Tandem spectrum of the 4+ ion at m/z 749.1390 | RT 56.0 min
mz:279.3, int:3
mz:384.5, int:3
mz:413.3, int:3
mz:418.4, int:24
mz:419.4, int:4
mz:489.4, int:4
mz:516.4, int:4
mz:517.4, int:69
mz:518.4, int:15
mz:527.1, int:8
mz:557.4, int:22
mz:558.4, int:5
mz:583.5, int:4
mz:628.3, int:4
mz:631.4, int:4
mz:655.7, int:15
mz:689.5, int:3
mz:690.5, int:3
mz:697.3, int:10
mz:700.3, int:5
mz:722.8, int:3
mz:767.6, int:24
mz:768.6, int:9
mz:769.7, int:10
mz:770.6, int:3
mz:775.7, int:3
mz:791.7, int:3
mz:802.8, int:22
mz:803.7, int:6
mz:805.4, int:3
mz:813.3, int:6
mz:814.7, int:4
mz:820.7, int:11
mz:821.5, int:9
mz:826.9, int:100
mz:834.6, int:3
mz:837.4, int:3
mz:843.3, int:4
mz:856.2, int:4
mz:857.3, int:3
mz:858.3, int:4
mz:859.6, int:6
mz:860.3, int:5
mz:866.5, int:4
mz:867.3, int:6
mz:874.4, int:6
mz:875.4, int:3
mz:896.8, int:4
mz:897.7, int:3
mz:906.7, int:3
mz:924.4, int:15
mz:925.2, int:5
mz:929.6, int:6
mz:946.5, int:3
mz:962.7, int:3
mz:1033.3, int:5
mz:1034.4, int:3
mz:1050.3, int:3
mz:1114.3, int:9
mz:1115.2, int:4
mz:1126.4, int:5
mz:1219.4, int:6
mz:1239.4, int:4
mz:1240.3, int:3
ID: (+304.21)-IVPEGEW(+31.99)DQFM(+15.99)GSLREPLPATLR, probability 0.85
Elemental formula: C126[13C]7H209N34[15N]O41S
Calculated mass: 2992.5271 Da
Mass error: -0.1 ppm
Matched intensity: 47%
Cleavages seen: 10 of 22
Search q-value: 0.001
Observed mass: 2992.527 Da
Order not fixed by the main ion series: P3-E6, G12-E16, P17-L18, P19-R23
Fragment assignments: 418.4 b1+, 419.4 b1+ 13C, 489.4 a2+, 517.4 b2+, 518.4 b2+ 13C, 557.4 y5+, 558.4 y5+ 13C, 655.7 y12++, 767.6 y7+, 768.6 y7+ 13C, 769.7 b10++, 802.8 y14++, 866.5 y15++, 924.4 y16++, 929.6 b6+, 1033.3 y17++, 1114.3 b16++

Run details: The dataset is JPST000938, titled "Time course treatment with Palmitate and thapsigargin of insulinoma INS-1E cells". Species: Rattus rattus. Experimental condition: material: INS-1E insulinoma cells; strain: INS-1E. Protease for the digest: trypsin. The instrument was LTQ Orbitrap Velos, and the fragmentation method was CID. Fragment m/z values are accurate only to about 0.5.